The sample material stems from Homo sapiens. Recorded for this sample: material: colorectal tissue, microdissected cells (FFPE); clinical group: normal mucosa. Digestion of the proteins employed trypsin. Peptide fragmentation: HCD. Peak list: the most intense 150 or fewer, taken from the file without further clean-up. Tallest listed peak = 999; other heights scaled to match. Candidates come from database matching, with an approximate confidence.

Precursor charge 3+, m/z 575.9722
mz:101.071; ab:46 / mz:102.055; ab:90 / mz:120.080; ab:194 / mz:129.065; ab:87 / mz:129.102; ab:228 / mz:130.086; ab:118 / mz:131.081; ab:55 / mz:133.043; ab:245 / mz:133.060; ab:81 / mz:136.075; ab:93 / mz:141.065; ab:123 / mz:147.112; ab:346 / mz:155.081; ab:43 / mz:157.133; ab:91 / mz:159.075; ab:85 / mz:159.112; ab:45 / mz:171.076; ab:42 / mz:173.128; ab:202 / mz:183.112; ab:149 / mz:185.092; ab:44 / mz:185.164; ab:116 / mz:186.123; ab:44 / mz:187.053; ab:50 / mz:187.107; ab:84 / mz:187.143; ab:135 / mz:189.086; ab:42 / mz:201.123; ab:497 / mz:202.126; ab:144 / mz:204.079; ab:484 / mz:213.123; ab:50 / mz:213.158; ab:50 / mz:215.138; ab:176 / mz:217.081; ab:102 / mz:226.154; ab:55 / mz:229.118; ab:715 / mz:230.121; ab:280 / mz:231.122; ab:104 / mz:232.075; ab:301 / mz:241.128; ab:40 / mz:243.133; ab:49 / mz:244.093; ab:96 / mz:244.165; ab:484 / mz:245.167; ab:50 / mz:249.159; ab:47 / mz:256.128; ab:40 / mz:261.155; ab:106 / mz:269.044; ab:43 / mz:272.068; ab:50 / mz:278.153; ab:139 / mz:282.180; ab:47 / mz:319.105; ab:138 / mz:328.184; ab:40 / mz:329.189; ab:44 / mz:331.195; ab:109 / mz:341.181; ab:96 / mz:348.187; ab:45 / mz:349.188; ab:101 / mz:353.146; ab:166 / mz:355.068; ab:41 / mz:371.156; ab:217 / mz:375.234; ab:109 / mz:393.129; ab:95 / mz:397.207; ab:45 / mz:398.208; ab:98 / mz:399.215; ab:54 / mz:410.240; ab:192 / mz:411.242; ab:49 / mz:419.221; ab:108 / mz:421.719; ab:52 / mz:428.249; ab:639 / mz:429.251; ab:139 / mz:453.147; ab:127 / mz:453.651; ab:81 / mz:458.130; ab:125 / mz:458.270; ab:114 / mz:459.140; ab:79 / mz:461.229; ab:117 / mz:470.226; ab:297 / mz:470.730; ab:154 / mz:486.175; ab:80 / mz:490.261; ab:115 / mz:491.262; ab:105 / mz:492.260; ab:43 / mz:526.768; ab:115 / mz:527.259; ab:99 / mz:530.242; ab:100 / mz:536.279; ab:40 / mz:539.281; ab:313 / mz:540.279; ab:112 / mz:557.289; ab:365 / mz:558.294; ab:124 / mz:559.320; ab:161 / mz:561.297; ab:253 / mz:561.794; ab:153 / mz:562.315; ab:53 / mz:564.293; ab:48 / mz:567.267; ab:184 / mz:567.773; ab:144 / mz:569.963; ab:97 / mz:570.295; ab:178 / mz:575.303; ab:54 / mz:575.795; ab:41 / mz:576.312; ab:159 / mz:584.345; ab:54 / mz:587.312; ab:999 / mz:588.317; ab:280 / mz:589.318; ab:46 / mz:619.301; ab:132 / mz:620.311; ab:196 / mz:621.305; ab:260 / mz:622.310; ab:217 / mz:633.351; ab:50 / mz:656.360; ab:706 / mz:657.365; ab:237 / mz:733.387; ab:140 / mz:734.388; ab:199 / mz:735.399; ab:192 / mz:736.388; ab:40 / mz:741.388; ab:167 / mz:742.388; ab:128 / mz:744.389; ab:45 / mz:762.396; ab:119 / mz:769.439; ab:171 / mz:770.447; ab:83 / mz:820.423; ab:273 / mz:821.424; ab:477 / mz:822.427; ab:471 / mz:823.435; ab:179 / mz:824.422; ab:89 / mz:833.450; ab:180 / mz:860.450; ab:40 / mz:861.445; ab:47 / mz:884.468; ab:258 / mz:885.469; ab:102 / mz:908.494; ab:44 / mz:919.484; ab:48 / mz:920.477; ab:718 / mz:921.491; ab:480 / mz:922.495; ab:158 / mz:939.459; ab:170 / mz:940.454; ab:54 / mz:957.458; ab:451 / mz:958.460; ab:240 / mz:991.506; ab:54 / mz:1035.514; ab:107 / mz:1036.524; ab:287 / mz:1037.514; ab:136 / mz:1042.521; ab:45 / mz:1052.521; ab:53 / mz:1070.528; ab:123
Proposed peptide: TRLSEPGTDLVEPSPK
Probability: 0.99
Elemental formula: C74H124N20O27 | Error: +0.2 ppm | Protein's organism: Homo sapiens | Observed mass: 1724.895 Da | Stretches of unproven order: T1-L3, P6-G7
Peak annotations: 102.055 immonium E, 129.102 y_1-H2O, 130.086 y_1-NH3, 147.112 y_1, 186.123 b_3++, 226.154 y_2-H2O, 241.128 b_2-NH3, 244.165 y_2, 245.167 y_2 isotope, 256.128 PGT internal, 328.184 DLV internal, 331.195 y_3, 371.156 SEPG internal, 410.240 y_4-H2O, 411.242 y_4-H2O isotope, 421.719 b_8++, 428.249 y_4, 429.251 y_4 isotope, 458.270 b_4, 470.226 b_9-H2O++, 470.730 b_9-H2O++ isotope, 526.768 b_10-H2O++, 527.259 b_10-NH3++, 539.281 y_5-H2O, 540.279 y_5-H2O isotope, 557.289 y_5, 558.294 y_5 isotope, 559.320 a_5, 561.297 y_11-H2O++, 561.794 y_11-H2O++ isotope, 569.963 precursor-H2O+++, 570.295 y_11++, 587.312 b_5, 588.317 b_5 isotope, 589.318 b_5 2nd isotope, 656.360 y_6, 657.365 y_6 isotope, 741.388 b_7, 742.388 b_7 isotope, 769.439 y_7, 770.447 y_7 isotope, 824.422 b_8-H2O, 884.468 y_8, 885.469 y_8 isotope, 957.458 b_9, 958.460 b_9 isotope, 1052.521 b_10-H2O